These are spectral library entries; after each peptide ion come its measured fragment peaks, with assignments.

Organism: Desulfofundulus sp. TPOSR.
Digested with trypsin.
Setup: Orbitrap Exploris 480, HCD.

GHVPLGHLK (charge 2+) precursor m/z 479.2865
1. 104.054|5
2. 110.072|10 <H immonium>
3. 114.092|4
4. 126.055|2
5. 129.103|11 <y_1-H2O>
6. 130.087|5 <y_1-NH3>
7. 147.113|7 <y_1>
8. 154.051|5
9. 166.063|3
10. 167.094|11 <a_2>
11. 171.078|3
12. 175.119|3
13. 178.062|13
14. 181.109|2
15. 189.088|21
16. 192.078|3
17. 195.088|100 <b_2>
18. 204.135|3
19. 209.104|27
20. 213.161|4
21. 217.083|24
22. 246.092|8
23. 248.161|3
24. 251.153|4 <int(HL)>
25. 260.199|3 <y_2>
26. 266.163|6 <a_3>
27. 270.147|3
28. 271.178|7
29. 276.148|4 <b_3-H2O>
30. 294.157|37 <b_3>
31. 294.198|3
32. 301.189|12
33. 308.173|2 <int(LGH)>
34. 322.189|10
35. 345.163|3
36. 349.691|3 <b_7^2>
37. 362.185|3
38. 366.195|5
39. 377.234|5
40. 380.234|3 <y_3-NH3>
41. 397.256|4 <y_3>
42. 398.174|3
43. 398.241|73
44. 405.226|11 <int(PLGH)>
45. 408.237|5
46. 454.278|7 <y_4>
47. 461.273|3
48. 461.769|4
49. 462.164|3
50. 490.312|6
51. 497.312|8
52. 518.311|14 <int(PLGHL)>
53. 561.230|3
54. 567.362|2 <y_5>
55. 611.349|10
56. 617.373|3
57. 646.405|6
58. 664.416|77 <y_6>
59. 698.375|3 <b_7>
60. 710.328|2
61. 717.427|8
62. 742.397|18
63. 745.466|3
64. 763.485|20 <y_7>
Est. probability: 99%